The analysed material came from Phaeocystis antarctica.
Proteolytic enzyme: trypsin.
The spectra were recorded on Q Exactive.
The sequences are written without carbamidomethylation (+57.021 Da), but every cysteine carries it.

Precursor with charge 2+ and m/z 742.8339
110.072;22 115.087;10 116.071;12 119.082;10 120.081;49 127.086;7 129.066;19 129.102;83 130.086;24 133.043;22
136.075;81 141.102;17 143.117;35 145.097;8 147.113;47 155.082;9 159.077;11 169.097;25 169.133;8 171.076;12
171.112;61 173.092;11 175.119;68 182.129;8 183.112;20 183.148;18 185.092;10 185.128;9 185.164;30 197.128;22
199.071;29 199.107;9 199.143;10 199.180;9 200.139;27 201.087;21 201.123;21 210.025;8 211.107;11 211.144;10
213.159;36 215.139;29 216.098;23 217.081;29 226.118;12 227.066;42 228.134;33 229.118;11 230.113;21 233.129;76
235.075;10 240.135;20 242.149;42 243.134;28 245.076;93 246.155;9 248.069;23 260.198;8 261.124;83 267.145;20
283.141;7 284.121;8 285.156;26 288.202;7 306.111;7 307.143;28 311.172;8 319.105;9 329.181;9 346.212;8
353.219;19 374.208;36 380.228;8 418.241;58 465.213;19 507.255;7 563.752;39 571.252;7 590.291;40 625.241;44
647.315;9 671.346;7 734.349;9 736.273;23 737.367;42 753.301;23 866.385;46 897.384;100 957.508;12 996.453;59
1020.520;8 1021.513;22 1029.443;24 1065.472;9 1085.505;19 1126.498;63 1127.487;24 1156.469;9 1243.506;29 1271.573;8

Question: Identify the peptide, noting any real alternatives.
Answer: LGASCVCFGDSGVR, 0.99

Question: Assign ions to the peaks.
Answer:
897.384  y8
175.119  y1
171.112  b2
996.453  y9
418.241  y4
120.081  immonium F
242.149  b3
590.291  y6
143.117  a2
1243.506  y11
216.098  internal GAS
133.043  immonium C(cam)
329.181  b4
319.105  internal ASC
311.172  b4-H2O
Probable second peptide in the scan: EDLPYIQCGTCK, 2+, precursor 742.33. Ions: y1 147.113, b2 245.076, y2 307.143, y4 465.213, y5 625.241, y6 753.301, y7 866.385, y8 1029.443, y9 1126.498